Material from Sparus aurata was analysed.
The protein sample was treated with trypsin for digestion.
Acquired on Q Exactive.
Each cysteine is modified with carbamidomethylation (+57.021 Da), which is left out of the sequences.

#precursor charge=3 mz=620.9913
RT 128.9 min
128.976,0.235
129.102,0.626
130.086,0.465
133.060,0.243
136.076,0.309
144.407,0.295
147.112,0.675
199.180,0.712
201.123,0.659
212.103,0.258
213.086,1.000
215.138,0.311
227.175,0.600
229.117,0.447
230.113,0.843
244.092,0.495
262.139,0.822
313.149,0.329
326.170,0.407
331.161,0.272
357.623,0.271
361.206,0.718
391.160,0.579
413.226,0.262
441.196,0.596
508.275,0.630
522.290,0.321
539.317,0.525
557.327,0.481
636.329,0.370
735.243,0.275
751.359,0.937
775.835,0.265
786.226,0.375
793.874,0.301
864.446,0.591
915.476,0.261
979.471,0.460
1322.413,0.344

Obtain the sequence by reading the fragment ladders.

The precursor's neutral mass is 1859.952 Da, given m/z 620.9913 and charge 3+.

y-ion series, C-terminus onward, starting at 19.018 (water plus a proton):
y1 147.112: +128.094 = K
y2 262.139: +115.027 = D
y3 361.206: +99.067 = V
y4 508.275: +147.069 = F
y5 636.329: +128.054 = Q
y6 751.359: +115.030 = D
y7 864.446: +113.087 = L/I
y8 979.471: +115.025 = D
How far from the last y ion to MH+? 881.49 = a gap, not read here

Take a proton (1.007) as the start and read the b series from the N-terminus:
b2 227.175: +226.168 = possibly L/I + L/I
b ion 557.327: +330.152 = a gap, not read here

Joining the ladders at b 557.327 and y 979.471: 325.17 = a gap, not read here

These singly charged ions give only part of the sequence: <gap 226.168><gap 330.152><gap 325.17>DLDQFVDK. Any L could be I.

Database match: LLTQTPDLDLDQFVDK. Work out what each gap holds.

Gap 226.168 -> LL (226.168)
Gap 330.152 -> TQT (330.154)
Gap 325.17 -> PDL (325.164)
Peptide mass: 1859.952 Da (calculated).

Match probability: 0.99
Ion assignments:
213.086	int PD
751.359	y6
230.113	int TQ
262.139	y2
361.206	y3
199.180	a2
147.112	y1
201.123	int DL-CO
508.275	y4
129.102	y1-H2O
227.175	b2
441.196	int PDLD
864.446	y7
391.160	int DQF
539.317	b5-H2O
244.092	int DQ
557.327	b5
130.086	y1-NH3
979.471	y8
229.117	int DL
326.170	int PDL
636.329	y5
313.149	int TQT-H2O
215.138	int LT
331.161	int TQT
212.103	int TQ-H2O